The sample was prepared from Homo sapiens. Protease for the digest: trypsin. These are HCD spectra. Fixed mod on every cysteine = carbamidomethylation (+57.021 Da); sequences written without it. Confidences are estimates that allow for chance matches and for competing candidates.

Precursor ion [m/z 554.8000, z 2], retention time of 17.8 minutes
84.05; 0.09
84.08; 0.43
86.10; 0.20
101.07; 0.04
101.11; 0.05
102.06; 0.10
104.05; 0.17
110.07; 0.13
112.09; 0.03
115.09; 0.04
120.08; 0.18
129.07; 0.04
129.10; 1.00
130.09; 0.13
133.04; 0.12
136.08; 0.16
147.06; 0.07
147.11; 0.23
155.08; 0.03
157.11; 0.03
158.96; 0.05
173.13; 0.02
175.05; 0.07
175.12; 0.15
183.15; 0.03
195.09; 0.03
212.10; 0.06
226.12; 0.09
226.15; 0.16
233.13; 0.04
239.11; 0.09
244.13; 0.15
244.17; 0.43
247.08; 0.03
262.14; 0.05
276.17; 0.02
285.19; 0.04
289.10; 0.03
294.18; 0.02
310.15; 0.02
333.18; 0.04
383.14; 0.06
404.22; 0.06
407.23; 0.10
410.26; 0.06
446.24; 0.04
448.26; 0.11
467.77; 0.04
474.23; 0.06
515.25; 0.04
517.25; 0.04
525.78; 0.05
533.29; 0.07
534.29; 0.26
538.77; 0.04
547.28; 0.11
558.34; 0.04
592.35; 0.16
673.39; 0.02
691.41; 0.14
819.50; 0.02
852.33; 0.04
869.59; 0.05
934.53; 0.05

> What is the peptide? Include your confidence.
[+43.0058]-MDKVGKYPK
Posterior probability: 90%

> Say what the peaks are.
y1-H2O 129.10
immonium K-NH3 84.08
y2 244.17
y1 147.11
immonium M 104.05
y2-H2O 226.15
immonium Y 136.08
y5 592.35
y6 691.41
y1-NH3 130.09
internal-VGKY 448.26
y3 407.23
b1 175.05
a1 147.06
y7++ 410.26
y8 934.53
immonium K 101.11
y8++ 467.77
internal-GKYP 446.24
internal-KVG 285.19
b4 517.25
y7 819.50